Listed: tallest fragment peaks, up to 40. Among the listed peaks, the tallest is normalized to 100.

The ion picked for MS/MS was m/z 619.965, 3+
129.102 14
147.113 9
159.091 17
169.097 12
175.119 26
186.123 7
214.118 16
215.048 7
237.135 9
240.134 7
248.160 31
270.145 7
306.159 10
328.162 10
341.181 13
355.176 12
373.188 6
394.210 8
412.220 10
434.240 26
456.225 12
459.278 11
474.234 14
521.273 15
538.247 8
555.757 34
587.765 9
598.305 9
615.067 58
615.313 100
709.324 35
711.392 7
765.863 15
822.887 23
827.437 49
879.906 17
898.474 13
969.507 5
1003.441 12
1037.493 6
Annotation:
y1: 175.119
y3: 459.278
y9²⁺: 538.247
y12²⁺: 709.324
y13²⁺: 765.863
y14²⁺: 822.887
y15²⁺: 879.906
b2: 214.118
b3: 328.162
a2: 186.123
Call: VNNLNVEENNSGDQRR 90%
Modifications: none
Elemental formula: C72H120N28O30
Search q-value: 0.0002
Protein: Melanoma-associated antigen D1 (Maged1, Q9QYH6)
Taxon: Mus musculus
Precursor neutral mass: 1856.873 Da
Order taken from the database: N5-E7, E8-D13, Q14-R15

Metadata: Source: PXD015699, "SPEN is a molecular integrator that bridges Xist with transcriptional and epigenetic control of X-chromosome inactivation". The sample was sourced from Mus musculus. Conditions of this sample: material: nuclear extract; extract: GFP-trap immunoprecipitate. Digestion enzyme: trypsin. Mass spectrometer Q Exactive HF-X, fragmentation HCD.